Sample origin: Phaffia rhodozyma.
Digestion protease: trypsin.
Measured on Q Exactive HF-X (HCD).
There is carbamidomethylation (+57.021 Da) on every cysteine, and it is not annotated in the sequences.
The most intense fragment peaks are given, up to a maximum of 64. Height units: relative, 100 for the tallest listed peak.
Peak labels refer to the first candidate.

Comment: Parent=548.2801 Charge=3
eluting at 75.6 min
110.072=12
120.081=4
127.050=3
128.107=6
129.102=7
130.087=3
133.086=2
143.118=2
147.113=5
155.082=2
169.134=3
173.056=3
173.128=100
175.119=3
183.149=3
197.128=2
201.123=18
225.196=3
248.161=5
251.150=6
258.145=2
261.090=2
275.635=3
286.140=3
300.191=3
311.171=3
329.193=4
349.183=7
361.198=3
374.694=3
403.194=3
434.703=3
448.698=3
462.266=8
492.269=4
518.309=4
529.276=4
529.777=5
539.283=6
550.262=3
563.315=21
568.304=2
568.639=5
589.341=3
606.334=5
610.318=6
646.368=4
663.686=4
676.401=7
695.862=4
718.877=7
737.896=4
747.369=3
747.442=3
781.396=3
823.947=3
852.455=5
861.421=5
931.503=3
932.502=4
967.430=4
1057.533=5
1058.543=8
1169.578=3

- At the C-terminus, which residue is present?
  The residue is arginine (R).

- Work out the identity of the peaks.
  175.119	y1 +R
349.183	y3 +SS
462.266	y4 +L
563.315	y5 +T
676.401	y6 +L
747.442	y7 +A
550.262	b5
275.635	b5^2
448.698	b8^2 +VSC
967.430	b9 +A
110.072	H immonium

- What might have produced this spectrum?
  PSLHDVSCALTLSSR
Probability correct: 99%

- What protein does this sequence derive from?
  Mrna export factor elf1 (A0A0F7SXJ0), residues 702 to 716.

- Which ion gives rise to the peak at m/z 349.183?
  Peak m/z 349.183 -> y3: the last 3 residues (SSR), charge 1+.

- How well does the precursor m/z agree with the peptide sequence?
  We calculate m/z 548.2788, so the error is +2.4 ppm.

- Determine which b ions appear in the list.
  b5, b8 and b9.